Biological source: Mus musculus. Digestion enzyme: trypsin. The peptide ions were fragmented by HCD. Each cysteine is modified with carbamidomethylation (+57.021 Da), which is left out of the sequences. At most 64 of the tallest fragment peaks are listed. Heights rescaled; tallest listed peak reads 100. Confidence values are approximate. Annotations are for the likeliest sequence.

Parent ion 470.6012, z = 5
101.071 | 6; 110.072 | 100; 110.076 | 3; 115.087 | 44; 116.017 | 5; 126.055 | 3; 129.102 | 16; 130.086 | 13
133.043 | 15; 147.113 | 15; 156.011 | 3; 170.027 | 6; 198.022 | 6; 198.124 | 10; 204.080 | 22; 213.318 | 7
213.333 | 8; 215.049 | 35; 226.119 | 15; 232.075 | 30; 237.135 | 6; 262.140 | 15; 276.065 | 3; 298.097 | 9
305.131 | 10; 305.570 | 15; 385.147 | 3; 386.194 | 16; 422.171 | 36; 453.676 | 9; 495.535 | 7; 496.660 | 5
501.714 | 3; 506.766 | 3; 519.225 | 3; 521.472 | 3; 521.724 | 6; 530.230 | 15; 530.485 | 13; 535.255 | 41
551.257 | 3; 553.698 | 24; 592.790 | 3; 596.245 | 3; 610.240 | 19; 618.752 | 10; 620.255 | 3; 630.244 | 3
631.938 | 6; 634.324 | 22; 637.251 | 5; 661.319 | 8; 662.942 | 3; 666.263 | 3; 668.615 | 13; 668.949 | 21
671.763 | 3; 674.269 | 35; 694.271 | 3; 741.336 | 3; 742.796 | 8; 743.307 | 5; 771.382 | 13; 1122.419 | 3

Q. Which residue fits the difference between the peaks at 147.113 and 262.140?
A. The residue mass of aspartate (D) is 115.027, which matches the gap of 115.027.

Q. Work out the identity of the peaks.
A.
  147.11 y1
  262.14 y2
  422.17 y3
  535.26 y4
  634.32 y5
  771.38 y6
  386.19 y6 2+
  506.77 y8 2+
  592.79 y10 2+
  661.32 y11 2+
  741.34 y12 2+
  232.08 b2
  129.10 y1-H2O
  130.09 y1-NH3
  204.08 a2
  198.12 internal PQ-CO
  226.12 internal PQ
  237.14 internal HV
  276.07 internal CD
  298.10 internal CH
  637.25 internal PQNCH
  101.07 immonium Q
  110.07 immonium H
  133.04 immonium C(cam)

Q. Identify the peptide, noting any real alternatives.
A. ACPQNCHCHGDLQHVICDK
Confidence: 99%
Other candidates: none close

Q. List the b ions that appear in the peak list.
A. b2.

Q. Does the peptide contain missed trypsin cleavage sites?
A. No site was missed.